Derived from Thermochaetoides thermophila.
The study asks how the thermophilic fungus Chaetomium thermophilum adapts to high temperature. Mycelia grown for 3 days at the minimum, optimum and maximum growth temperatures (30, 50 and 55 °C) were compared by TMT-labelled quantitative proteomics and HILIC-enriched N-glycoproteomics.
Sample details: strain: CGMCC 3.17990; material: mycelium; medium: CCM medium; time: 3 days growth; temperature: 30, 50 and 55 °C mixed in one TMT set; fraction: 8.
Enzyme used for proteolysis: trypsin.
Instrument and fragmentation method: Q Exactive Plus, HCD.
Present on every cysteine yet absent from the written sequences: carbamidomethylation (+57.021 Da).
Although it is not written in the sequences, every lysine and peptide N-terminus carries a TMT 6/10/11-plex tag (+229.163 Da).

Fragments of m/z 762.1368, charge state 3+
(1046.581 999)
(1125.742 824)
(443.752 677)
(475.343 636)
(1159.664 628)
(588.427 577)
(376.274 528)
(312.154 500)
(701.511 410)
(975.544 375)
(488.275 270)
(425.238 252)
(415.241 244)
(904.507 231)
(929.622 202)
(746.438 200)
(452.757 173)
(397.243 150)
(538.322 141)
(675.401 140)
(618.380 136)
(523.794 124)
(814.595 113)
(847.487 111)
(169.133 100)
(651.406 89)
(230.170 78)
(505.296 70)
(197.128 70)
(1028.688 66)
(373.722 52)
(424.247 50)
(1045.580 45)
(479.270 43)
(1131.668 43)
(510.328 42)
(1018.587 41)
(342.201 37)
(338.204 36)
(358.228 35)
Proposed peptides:
1. QFLGATGAAIPVDILLVK (99%)
Modified residues: only the fixed ones
Molecular formula: C102[13C]8H184N22[15N]2O27
Explained intensity: 80%
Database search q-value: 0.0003
Organism: Chaetomium thermophilum
Order not fixed by the main ion series: none
Peak labels: 1046.58 b9, 1125.74 y8, 475.34 y2, 1159.66 b10, 588.43 y3, 376.27 y1, 312.15 internal PVD, 701.51 y4, 975.54 b8, 425.24 internal IPVD, 904.51 b7, 929.62 y6, 746.44 b5, 538.32 internal PVDIL, 675.40 b4, 618.38 b3, 814.60 y5, 847.49 b6, 169.13 internal PV-CO, 651.41 internal PVDILL, 230.17 tag ion, 505.30 b2, 197.13 internal PV, 1028.69 y7, 1131.67 a10, 1018.59 a9, 342.20 internal DIL, 358.23 b1